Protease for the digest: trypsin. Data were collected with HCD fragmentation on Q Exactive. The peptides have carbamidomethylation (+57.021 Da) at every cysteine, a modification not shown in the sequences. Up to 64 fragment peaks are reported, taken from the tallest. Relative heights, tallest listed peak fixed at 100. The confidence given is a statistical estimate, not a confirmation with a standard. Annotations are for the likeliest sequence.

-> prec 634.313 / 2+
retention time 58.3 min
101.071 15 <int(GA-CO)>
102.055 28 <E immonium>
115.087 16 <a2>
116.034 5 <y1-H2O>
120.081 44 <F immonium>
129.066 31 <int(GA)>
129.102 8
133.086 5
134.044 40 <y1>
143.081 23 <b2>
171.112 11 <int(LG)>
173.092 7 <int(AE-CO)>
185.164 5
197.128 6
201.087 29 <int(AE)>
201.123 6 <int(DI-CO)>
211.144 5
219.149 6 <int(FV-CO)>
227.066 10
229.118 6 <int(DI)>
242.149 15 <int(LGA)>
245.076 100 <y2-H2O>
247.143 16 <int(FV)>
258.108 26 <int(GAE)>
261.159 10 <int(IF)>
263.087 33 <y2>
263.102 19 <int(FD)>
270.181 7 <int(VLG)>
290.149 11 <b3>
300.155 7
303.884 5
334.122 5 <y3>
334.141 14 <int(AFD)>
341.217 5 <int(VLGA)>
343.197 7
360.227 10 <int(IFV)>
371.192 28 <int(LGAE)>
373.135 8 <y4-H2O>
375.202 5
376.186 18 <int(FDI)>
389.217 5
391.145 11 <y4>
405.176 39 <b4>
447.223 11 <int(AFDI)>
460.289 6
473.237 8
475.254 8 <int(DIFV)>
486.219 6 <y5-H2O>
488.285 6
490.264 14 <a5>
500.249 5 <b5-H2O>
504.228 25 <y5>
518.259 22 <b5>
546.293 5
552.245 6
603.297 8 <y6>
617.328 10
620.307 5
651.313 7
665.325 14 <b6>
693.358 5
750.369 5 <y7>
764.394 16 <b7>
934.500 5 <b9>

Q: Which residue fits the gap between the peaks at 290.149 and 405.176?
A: With a residue mass of 115.027, aspartate (D) matches the gap of 115.027.

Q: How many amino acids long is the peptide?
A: Residue count: 12.

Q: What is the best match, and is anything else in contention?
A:
1. AAFDIFVLGAED (99%)

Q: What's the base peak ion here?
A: At m/z 245.076: y2-H2O, corresponding to the last 2 residues (ED), charge 1+ after loss of water.